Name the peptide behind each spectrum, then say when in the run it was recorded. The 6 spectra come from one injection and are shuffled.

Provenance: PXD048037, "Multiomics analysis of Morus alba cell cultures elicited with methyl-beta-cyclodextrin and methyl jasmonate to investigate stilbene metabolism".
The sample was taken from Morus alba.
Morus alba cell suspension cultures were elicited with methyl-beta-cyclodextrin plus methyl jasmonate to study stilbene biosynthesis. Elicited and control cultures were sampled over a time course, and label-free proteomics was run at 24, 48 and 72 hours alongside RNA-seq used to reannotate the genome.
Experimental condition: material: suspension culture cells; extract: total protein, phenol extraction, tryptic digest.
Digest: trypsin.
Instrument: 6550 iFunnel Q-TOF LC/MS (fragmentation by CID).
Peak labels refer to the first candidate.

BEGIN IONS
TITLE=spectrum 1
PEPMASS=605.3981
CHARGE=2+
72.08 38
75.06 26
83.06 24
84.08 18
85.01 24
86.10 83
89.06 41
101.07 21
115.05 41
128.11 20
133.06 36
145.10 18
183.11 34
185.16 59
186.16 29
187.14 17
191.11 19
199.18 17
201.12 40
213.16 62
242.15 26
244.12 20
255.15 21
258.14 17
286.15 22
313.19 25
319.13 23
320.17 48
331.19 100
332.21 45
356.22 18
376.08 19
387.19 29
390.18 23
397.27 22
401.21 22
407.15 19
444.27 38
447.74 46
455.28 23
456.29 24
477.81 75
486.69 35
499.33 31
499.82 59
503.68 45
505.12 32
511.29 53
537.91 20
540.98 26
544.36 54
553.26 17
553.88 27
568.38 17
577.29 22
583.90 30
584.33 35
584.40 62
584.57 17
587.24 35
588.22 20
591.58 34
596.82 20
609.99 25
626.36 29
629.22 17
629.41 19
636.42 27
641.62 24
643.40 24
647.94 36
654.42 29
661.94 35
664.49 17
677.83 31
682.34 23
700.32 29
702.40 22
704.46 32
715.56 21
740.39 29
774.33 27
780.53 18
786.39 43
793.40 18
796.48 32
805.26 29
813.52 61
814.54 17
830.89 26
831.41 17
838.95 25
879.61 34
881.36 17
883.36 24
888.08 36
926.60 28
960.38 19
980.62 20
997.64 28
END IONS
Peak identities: 331.19 is y_3 +PSK | 444.27 is y_4 +I | 813.52 is y_7 +K(+43.01)VV | 926.60 is y_8 +I | 997.64 is y_9 +A | 499.33 is y_9++ | 213.16 is b_2 +LV | 568.38 is b_5 +AIK(+43.01) | 879.61 is b_8 +VVI | 313.19 is y_3-H2O | 796.48 is y_7-NH3 | 980.62 is y_9-NH3 | 185.16 is a_2 | 72.08 is imm V | 86.10 is imm L/I
Match: LVAIK(+43.01)VVIPSK
Reliability: 90%
Recorded at 73.9 min

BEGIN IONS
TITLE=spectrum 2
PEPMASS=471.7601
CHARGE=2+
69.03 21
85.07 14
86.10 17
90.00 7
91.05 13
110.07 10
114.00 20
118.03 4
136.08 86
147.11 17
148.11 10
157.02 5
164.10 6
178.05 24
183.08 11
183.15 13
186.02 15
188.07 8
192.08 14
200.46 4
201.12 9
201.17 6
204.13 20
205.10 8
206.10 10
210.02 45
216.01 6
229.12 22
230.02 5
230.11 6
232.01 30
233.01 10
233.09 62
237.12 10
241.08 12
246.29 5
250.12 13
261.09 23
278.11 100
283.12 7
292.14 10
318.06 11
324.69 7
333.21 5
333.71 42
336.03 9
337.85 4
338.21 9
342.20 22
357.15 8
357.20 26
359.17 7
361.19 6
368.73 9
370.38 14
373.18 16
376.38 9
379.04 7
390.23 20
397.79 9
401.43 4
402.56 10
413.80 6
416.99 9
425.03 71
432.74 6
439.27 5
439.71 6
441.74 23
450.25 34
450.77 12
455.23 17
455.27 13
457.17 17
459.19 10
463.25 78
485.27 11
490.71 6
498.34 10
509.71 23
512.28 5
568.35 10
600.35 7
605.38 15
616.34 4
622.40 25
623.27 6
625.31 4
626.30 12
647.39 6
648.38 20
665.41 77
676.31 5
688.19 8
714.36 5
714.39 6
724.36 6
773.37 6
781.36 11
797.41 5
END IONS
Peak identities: 147.11 is y_1 +K | 455.27 is y_3 +HK(+43.01) | 568.35 is y_4 +I | 665.41 is y_5 +P | 333.21 is y_5++ | 390.23 is y_6++ +N | 278.11 is b_2 +YN | 625.31 is b_5 +PIH | 648.38 is y_5-NH3 | 324.69 is y_5-NH3++ | 261.09 is b_2-NH3 | 357.15 is b_3-H2O | 250.12 is a_2 | 463.25 is parent-NH3++ | 86.10 is imm L/I | 136.08 is imm Y
Match: YNPIHK(+43.01)K
Reliability: 85%
Recorded at 14.6 min

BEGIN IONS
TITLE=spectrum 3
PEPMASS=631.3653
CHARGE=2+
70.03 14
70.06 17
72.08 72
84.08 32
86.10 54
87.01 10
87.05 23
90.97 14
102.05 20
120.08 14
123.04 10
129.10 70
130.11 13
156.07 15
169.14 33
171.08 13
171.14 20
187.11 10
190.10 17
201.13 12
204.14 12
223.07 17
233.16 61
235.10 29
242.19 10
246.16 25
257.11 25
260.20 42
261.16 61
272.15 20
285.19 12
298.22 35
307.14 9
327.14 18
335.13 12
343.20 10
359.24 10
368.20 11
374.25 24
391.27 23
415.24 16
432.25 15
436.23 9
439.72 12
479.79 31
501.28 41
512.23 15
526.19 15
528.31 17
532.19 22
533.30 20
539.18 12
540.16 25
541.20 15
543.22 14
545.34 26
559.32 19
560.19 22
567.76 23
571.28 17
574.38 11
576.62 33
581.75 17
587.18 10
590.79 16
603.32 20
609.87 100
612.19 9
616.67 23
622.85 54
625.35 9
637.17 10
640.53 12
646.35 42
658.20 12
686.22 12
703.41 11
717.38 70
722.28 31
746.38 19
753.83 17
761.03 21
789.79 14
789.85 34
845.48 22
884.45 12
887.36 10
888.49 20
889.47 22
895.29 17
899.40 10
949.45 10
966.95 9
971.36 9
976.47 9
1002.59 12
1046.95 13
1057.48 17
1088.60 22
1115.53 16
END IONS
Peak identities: 246.16 is y_2 +AR | 359.24 is y_3 +L | 559.32 is y_5 +AE | 646.35 is y_6 +S | 717.38 is y_7 +A | 888.49 is y_8 +K(+43.01) | 501.28 is y_9++ +L | 261.16 is b_2 +LF | 374.25 is b_3 +L | 545.34 is b_4 +K(+43.01) | 703.41 is b_6 +AS | 436.23 is y_8-NH3++ | 528.31 is b_4-NH3 | 343.20 is b_6-H2O++ | 233.16 is a_2 | 622.85 is parent-NH3++ | 86.10 is imm L/I | 102.05 is imm E | 120.08 is imm F
Match: LFLK(+43.01)ASAELAR
Reliability: 90%
Recorded at 64.7 min

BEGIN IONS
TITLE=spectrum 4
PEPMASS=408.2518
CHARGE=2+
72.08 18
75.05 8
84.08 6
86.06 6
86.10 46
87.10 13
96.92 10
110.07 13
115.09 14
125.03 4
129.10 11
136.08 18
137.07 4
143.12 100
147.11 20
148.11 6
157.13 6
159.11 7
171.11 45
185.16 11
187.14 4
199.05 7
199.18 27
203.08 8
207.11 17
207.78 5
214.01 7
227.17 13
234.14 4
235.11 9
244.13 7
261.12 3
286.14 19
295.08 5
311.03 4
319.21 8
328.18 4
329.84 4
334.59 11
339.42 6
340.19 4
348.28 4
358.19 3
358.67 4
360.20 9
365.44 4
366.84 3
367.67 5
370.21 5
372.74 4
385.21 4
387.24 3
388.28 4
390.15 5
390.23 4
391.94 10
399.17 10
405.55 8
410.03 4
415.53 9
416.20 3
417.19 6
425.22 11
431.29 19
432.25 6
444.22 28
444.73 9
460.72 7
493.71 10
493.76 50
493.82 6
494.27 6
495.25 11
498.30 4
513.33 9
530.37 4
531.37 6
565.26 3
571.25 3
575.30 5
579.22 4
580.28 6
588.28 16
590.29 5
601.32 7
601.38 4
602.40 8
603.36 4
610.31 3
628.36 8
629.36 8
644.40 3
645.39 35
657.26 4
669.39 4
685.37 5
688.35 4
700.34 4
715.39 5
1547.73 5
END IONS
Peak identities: 147.11 is y_1 +K | 431.29 is y_3 +IK(+43.01) | 530.37 is y_4 +V | 645.39 is y_5 +D | 171.11 is b_2 +GI | 286.14 is b_3 +D | 385.21 is b_4 +V | 498.30 is b_5 +I | 669.39 is b_6 +K(+43.01) | 129.10 is y_1-H2O | 513.33 is y_4-NH3 | 628.36 is y_5-NH3 | 143.12 is a_2 | 72.08 is imm V | 86.10 is imm L/I
Match: GIDVIK(+43.01)K
Reliability: 90%
Recorded at 32.5 min

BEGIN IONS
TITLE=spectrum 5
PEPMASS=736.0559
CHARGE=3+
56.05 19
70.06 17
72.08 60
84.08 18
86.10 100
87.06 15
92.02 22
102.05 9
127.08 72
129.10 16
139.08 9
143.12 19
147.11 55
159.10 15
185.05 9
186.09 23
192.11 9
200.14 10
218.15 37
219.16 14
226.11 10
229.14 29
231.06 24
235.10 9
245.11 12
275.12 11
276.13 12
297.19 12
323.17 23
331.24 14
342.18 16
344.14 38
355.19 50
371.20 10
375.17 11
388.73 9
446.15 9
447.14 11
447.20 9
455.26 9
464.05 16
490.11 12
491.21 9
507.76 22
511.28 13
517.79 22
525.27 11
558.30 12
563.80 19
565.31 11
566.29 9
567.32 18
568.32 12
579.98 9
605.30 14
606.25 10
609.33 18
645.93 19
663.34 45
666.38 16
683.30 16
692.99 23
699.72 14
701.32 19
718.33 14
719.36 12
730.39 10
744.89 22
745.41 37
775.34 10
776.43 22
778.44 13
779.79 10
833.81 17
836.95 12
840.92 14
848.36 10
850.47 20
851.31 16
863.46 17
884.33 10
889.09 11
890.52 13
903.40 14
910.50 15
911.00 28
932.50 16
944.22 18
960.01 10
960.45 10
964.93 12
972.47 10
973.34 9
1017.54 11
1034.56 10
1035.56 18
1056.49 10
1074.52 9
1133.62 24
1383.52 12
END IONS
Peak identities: 147.11 is y_1 +K | 218.15 is y_2 +A | 331.24 is y_3 +I | 663.34 is y_6 +C(+57.02)TA | 776.43 is y_7 +L | 388.73 is y_7++ | 863.46 is y_8 +S | 1034.56 is y_9 +K(+43.01) | 517.79 is y_9++ | 1133.62 is y_10 +V | 567.32 is y_10++ | 231.06 is b_2 +DD | 344.14 is b_3 +L | 491.21 is b_4 +F | 718.33 is b_6 +NI | 960.45 is b_9 +NAG | 200.14 is y_2-H2O | 323.17 is y_6-H2O++ | 1017.54 is y_9-NH3 | 701.32 is b_6-NH3 | 1056.49 is b_10-NH3 | 730.39 is parent-NH3+++ | 342.18 is internal NIN | 375.17 is internal LC(+57.02)T | 72.08 is imm V | 84.08 is imm K-NH3 | 86.10 is imm L/I | 87.06 is imm N
Match: DDLFNINAGIVK(+43.01)SLC(+57.02)TAIAK
Reliability: 90%
Recorded at 113.3 min

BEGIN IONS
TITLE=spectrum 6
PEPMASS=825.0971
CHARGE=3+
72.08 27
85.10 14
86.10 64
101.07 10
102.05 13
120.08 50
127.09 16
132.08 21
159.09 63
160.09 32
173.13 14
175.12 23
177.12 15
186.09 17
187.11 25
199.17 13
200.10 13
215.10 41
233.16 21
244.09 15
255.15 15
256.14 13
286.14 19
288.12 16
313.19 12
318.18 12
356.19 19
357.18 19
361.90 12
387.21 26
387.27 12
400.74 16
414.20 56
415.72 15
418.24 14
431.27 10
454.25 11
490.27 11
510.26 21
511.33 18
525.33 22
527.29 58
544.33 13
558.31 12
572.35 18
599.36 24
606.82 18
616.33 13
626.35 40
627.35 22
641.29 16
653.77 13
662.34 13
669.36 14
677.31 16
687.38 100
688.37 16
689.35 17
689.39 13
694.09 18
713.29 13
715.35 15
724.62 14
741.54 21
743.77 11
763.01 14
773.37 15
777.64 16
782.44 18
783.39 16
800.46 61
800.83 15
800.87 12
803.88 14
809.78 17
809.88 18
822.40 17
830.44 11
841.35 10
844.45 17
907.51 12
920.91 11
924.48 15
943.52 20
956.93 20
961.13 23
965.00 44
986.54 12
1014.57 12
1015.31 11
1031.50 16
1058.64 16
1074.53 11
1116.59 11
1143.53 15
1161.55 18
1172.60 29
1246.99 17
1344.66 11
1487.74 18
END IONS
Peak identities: 175.12 is y_1 +R | 387.27 is y_3 +IV | 572.35 is y_5 +GQ | 687.38 is y_6 +N(+0.98) | 800.46 is y_7 +I | 400.74 is y_7++ | 986.54 is y_8 +W | 1172.60 is y_10 +GE | 924.48 is y_17++ | 215.10 is b_2 +DV | 286.14 is b_3 +A | 414.20 is b_4 +Q | 527.29 is b_5 +L | 626.35 is b_6 +V | 830.44 is b_8 +GF | 943.52 is b_9 +L | 1014.57 is b_10 +A | 1487.74 is b_15 | 965.00 is y_18-H2O++ | 510.26 is b_5-NH3 | 187.11 is a_2 | 186.09 is internal GQ | 200.10 is internal AQ | 244.09 is internal DAG | 313.19 is internal AQL | 72.08 is imm V | 86.10 is imm L/I | 101.07 is imm Q | 120.08 is imm F | 159.09 is imm W
Match: DVAQLVGFLATDAGEWIN(+0.98)GQIVR
Reliability: 99%
Recorded at 130.0 min